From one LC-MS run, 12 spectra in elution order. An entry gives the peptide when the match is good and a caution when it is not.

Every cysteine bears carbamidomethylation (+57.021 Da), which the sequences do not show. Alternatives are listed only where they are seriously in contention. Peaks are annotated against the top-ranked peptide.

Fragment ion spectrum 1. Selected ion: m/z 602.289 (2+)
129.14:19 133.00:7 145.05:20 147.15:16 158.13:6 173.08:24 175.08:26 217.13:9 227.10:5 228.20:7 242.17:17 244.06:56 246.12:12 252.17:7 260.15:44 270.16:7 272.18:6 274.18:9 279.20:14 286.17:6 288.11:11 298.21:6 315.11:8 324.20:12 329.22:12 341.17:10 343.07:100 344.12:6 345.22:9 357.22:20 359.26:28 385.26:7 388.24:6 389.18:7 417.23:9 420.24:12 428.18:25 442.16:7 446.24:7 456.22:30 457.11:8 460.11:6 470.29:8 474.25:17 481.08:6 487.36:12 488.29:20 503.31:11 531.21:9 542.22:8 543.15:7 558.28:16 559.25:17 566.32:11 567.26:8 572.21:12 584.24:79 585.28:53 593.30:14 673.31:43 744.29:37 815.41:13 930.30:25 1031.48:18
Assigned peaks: 145.05 -> a2; 158.13 -> y1-NH3; 173.08 -> b2; 175.08 -> y1; 246.12 -> a3; 272.18 -> y2-NH3; 274.18 -> b3; 389.18 -> b4; 417.23 -> y3; 442.16 -> b5-H2O; 460.11 -> b5; 470.29 -> y4-H2O; 488.29 -> y4; 531.21 -> b6; 542.22 -> y5-NH3; 559.25 -> y5; 593.30 -> parent-H2O++; 673.31 -> y6; 744.29 -> y7; 815.41 -> y8; 930.30 -> y9; 1031.48 -> y10
Peptide call: TATDAANAAQNR (confidence 99%)
Share of listed intensity explained: 31%; Backbone bonds with an ion: 9 of 11

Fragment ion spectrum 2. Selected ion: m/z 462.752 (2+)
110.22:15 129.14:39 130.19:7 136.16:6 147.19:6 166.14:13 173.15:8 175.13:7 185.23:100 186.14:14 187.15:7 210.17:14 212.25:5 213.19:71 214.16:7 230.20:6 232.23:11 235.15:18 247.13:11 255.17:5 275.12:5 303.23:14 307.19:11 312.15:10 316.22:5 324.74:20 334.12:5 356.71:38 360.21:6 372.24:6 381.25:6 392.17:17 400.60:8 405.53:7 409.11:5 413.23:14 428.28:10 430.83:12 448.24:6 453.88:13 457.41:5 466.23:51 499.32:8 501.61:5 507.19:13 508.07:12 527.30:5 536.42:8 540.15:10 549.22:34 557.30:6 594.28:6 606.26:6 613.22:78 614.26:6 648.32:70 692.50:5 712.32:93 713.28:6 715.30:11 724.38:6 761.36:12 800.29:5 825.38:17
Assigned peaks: 136.16 -> Imm-Y; 175.13 -> y1; 185.23 -> a2; 213.19 -> b2; 232.23 -> y2; 303.23 -> y3; 307.19 -> y5++; 312.15 -> b3; 356.71 -> y6++; 413.23 -> y7++; 448.24 -> y4-H2O; 453.88 -> parent-H2O++; 466.23 -> y4; 594.28 -> a5; 613.22 -> y5; 614.26 -> y5 isotope; 712.32 -> y6; 713.28 -> y6 isotope; 825.38 -> y7
Peptide call: VLVM(+15.99)YAGR (confidence 99%)
Share of listed intensity explained: 52%; Backbone bonds with an ion: 7 of 7

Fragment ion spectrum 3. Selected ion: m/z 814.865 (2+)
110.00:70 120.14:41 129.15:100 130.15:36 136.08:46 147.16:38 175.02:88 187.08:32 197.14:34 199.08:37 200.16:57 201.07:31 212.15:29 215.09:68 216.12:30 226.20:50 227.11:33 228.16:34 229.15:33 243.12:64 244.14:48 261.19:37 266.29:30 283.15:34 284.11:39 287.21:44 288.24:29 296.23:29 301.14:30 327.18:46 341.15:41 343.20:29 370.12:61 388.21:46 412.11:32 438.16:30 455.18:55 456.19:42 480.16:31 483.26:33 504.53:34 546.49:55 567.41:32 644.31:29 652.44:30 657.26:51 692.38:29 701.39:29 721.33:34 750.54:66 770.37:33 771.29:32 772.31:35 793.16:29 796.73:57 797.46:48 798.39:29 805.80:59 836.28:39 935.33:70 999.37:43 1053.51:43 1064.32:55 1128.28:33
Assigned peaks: 136.08 -> Imm-Y; 175.02 -> y1; 287.21 -> b3; 370.12 -> b4-H2O; 388.21 -> b4; 483.26 -> b5-H2O; 721.33 -> y6; 793.16 -> b7; 805.80 -> parent-H2O++; 836.28 -> y7; 999.37 -> y8; 1128.28 -> y9
Peptide call: DGNTLEYDGM(+15.99)TLQR (confidence 99%)
Share of listed intensity explained: 20%; Backbone bonds with an ion: 7 of 13

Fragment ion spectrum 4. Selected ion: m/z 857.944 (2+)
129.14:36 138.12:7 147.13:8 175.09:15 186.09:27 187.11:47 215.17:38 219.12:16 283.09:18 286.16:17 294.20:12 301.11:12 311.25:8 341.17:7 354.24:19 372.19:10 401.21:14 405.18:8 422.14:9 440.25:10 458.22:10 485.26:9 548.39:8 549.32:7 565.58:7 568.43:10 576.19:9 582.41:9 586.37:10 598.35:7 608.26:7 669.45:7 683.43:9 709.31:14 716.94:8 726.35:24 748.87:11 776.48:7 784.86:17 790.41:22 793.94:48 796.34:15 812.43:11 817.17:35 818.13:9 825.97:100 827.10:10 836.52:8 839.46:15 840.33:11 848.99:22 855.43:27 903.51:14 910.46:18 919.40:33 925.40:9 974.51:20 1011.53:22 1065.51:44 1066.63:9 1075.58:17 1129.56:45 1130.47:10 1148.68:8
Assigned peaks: 175.09 -> y1; 219.12 -> b2; 286.16 -> y2-NH3; 485.26 -> b5-H2O; 549.32 -> y4; 748.87 -> y14++; 790.41 -> y7; 812.43 -> b8; 848.99 -> parent-H2O++; 903.51 -> y8; 925.40 -> b9; 974.51 -> y9; 1075.58 -> y10
Peptide call: AM(+15.99)IGNHTAIGAIM(+15.99)VQR (confidence 90%)
Share of listed intensity explained: 17%; Backbone bonds with an ion: 7 of 15

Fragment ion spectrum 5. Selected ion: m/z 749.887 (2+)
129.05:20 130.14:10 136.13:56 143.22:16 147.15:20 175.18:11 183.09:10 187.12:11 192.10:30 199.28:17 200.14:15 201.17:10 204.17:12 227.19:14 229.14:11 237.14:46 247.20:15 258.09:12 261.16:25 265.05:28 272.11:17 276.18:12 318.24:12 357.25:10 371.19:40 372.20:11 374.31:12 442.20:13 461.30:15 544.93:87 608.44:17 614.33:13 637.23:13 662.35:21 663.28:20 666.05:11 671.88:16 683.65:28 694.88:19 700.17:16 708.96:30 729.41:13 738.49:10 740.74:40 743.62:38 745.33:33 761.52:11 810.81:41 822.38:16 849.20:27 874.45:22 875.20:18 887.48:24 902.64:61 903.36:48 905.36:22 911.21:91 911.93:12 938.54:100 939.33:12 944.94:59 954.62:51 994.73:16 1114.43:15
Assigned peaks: 129.05 -> y1-H2O; 147.15 -> y1; 187.12 -> b2; 204.17 -> y2; 261.16 -> y3; 371.19 -> y4-H2O; 372.20 -> y4-H2O isotope; 614.33 -> b6-H2O; 729.41 -> b7; 740.74 -> parent-H2O++; 954.62 -> y10
Peptide call: EGWATSPKPGVQGGK (confidence 90%)
Share of listed intensity explained: 16%; Backbone bonds with an ion: 6 of 14

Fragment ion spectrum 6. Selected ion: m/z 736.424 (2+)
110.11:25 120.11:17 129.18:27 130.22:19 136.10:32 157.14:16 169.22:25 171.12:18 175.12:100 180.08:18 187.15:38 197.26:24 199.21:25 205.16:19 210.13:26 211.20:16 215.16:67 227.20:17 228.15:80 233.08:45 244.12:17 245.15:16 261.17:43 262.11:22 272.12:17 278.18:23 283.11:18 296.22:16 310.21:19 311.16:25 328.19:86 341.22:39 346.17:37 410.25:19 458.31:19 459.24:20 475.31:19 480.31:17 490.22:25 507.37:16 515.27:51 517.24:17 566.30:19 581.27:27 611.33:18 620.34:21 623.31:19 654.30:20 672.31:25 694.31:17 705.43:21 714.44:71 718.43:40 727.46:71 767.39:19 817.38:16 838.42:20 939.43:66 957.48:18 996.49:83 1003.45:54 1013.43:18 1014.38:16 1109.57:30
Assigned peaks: 157.14 -> y1-H2O; 175.12 -> y1; 205.16 -> a2; 215.16 -> b2-H2O; 233.08 -> b2; 328.19 -> b3-H2O; 346.17 -> b3; 459.24 -> b4; 507.37 -> y10++; 515.27 -> y5; 620.34 -> y12++; 654.30 -> y6-NH3; 727.46 -> parent-H2O++; 767.39 -> y7-NH3; 838.42 -> y8-NH3; 957.48 -> b9; 1013.43 -> y10
Peptide call: MTLLGTALRPAATR (confidence 90%)
Share of listed intensity explained: 33%; Backbone bonds with an ion: 5 of 13

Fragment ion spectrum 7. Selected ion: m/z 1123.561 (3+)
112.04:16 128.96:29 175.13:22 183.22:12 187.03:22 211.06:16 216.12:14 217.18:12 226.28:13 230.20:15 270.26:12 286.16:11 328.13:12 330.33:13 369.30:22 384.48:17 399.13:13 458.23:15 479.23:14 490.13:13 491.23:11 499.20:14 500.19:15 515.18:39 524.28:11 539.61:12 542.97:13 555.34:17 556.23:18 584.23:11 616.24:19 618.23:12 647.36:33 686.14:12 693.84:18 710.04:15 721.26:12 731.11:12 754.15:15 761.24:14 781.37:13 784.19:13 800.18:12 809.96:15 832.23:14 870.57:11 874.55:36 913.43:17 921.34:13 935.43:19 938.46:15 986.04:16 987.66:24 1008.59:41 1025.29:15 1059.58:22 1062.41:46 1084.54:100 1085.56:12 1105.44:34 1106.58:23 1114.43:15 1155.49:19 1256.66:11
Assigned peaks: 458.23 -> y4-H2O; 542.97 -> y11++; 555.34 -> b5; 647.36 -> y6; 870.57 -> b8; 874.55 -> y9; 935.43 -> b17++; 987.66 -> y10; 1084.54 -> y11; 1085.56 -> y11 isotope; 1256.66 -> y13
Peptide call: VKIVDSNNNAQQNNTQTQDTAPLGGLGNETVK (confidence 90%)
Share of listed intensity explained: 24%; Backbone bonds with an ion: 8 of 31; Protein match: Uncharacterized protein (SPN3US_0022, G5DEB5); Organism: Salmonella phage

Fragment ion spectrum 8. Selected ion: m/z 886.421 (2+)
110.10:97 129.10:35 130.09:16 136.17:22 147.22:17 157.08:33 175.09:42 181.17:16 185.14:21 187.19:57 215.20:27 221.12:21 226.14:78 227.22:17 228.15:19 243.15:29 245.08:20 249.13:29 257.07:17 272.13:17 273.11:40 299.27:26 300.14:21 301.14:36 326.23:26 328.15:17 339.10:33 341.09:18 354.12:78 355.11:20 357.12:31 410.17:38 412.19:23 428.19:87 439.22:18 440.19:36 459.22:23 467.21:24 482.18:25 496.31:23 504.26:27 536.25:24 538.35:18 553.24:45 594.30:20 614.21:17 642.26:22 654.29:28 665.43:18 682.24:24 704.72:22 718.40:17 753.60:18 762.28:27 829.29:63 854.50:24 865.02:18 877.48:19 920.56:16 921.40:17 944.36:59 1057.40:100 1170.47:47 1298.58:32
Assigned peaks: 136.17 -> Imm-Y; 157.08 -> y1-H2O; 175.09 -> y1; 221.12 -> a2; 245.08 -> y2-NH3; 249.13 -> b2; 328.15 -> b3-H2O; 482.18 -> y4; 536.25 -> y5-NH3; 553.24 -> y5; 682.24 -> y6; 762.28 -> y13++; 829.29 -> y7; 877.48 -> parent-H2O++; 944.36 -> y8; 1057.40 -> y9; 1170.47 -> y10; 1298.58 -> y11
Peptide call: M(+15.99)TPQQILDFEAGYSR (confidence 50%); else M(+15.99)TPQQLLDFEAGYSR (confidence 50%)

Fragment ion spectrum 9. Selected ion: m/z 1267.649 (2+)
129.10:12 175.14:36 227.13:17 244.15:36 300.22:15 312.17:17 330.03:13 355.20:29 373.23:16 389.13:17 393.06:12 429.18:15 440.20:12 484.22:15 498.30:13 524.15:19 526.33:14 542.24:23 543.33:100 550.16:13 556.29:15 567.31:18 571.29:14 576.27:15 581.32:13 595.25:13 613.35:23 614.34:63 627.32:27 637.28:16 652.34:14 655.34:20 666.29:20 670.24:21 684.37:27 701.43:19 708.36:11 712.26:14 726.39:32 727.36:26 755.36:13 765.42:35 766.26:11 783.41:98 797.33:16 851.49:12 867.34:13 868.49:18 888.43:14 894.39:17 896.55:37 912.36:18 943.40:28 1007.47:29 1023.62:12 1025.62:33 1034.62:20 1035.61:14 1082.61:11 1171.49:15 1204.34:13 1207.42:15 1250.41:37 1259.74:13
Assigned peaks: 175.14 -> y1; 389.13 -> y3; 576.27 -> b5; 614.34 -> y5; 684.37 -> y6-NH3; 701.43 -> y6; 783.41 -> y7-NH3; 1034.62 -> y9; 1035.61 -> y9 isotope; 1171.49 -> y10
Peptide call: KQGYVSTEELVEHFSVSPQTIR (confidence 90%)
Share of listed intensity explained: 23%; Backbone bonds with an ion: 7 of 21

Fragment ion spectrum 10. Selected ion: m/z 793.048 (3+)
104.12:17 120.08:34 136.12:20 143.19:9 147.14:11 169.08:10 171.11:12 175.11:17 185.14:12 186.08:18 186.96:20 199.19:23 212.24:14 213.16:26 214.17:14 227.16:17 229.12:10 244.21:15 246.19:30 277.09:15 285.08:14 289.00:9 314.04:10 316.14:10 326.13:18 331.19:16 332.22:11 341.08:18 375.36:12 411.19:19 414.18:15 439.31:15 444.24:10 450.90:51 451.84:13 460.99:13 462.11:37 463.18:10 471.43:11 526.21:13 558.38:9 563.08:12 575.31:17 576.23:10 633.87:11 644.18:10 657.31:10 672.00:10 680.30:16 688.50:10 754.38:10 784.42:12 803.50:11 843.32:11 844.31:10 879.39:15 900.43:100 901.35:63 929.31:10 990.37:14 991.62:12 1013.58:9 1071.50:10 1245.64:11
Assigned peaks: 104.12 -> Imm-M; 120.08 -> Imm-F; 136.12 -> Imm-Y; 147.14 -> y1; 169.08 -> b2-H2O; 229.12 -> y2-NH3; 244.21 -> b3; 246.19 -> y2; 444.24 -> y4-H2O; 450.90 -> y8++; 462.11 -> y4; 463.18 -> y4 isotope; 575.31 -> y5; 680.30 -> b7; 688.50 -> y6; 803.50 -> y7; 843.32 -> b8; 900.43 -> y8; 901.35 -> y8 isotope; 990.37 -> b9; 1013.58 -> y9
Peptide call: VSGGSYEYFEGMGLPDLISEVK (confidence 99%)
Share of listed intensity explained: 47%; Backbone bonds with an ion: 12 of 21

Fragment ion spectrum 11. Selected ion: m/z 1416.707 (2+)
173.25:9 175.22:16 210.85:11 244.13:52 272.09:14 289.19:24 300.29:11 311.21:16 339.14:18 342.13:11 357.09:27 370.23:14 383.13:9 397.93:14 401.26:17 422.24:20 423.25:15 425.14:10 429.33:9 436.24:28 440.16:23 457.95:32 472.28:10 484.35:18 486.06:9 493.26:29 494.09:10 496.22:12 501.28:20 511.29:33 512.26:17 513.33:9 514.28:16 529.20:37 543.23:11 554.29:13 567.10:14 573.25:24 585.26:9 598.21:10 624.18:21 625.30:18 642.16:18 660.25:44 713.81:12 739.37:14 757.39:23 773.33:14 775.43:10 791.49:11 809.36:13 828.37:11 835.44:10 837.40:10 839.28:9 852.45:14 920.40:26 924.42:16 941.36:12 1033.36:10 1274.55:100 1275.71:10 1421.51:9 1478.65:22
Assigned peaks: 175.22 -> y1; 210.85 -> b2-H2O; 272.09 -> y2 or a3; 300.29 -> b3; 311.21 -> y3-H2O; 339.14 -> b4-H2O; 357.09 -> b4; 440.16 -> b5-H2O or y4-H2O; 457.95 -> y4 or b5; 543.23 -> a6; 624.18 -> b7-H2O; 642.16 -> b7; 739.37 -> y7; 828.37 -> b8; 941.36 -> b9; 1478.65 -> y12
Peptide call: DIAGTLAWLKSVVDDWYCAPLEGPR (confidence 65%); else DIAGTALWLKSVVDDWYCAPLEGPR (confidence 25%)

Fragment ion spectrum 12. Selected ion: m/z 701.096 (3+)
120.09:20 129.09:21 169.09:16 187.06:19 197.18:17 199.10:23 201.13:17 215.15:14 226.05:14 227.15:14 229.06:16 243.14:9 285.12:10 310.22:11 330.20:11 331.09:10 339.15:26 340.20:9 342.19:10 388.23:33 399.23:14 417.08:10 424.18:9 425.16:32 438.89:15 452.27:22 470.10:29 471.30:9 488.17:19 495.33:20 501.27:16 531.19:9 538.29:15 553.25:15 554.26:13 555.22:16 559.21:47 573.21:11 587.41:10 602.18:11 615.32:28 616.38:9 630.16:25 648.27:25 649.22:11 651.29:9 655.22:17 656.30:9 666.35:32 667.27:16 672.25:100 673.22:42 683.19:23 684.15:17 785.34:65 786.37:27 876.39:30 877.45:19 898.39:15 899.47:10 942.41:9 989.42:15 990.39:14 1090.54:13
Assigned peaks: 187.06 -> a2; 215.15 -> b2; 388.23 -> y4; 501.27 -> y5; 553.25 -> b5; 615.32 -> y6; 616.38 -> y6 isotope; 648.27 -> b6-H2O; 649.22 -> b6-H2O isotope; 666.35 -> b6; 667.27 -> b6 isotope; 672.25 -> y7; 673.22 -> y7 isotope; 785.34 -> y8; 786.37 -> y8 isotope; 898.39 -> y9; 899.47 -> y9 isotope; 1090.54 -> b10
Peptide call: ITPQLLPVIDLLIGNLGGRV (confidence 99%)
Share of listed intensity explained: 40%; Backbone bonds with an ion: 10 of 19; Protein match: Uncharacterized protein (SPN3US_0013, G5DEA6); Organism: Salmonella phage

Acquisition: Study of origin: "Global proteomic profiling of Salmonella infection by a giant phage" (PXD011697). Biological source: Salmonella phage SPN3US. Sample details: material: cells; medium: M9CA medium with glucose. The protein sample was treated with trypsin for digestion. Data acquired on Orbitrap Fusion Lumos. Fragment masses are of low resolution, good to about 0.5 m/z.